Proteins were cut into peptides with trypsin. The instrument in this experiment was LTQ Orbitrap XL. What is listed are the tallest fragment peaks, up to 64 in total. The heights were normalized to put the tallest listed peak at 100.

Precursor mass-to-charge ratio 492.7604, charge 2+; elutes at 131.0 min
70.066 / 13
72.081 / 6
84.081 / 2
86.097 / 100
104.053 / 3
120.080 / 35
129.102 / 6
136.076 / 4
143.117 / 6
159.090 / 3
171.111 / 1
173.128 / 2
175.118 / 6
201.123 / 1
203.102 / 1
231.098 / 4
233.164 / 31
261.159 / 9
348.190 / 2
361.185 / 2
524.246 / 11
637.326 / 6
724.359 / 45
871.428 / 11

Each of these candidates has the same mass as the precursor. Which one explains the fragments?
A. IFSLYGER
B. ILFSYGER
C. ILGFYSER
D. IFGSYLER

A
Matched b and y ions by option: 8 for A, 4 for B, 2 for C and 4 for D.

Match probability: 99%
Peaks accounted for: y1 175.12, y3 361.19, y4 524.25, y5 637.33, y6 724.36, y7 871.43, b2 261.16, b3 348.19, a2 233.16, SL-28 internal 173.13, SL internal 201.12, immonium L/I 86.10, immonium F 120.08, immonium Y 136.08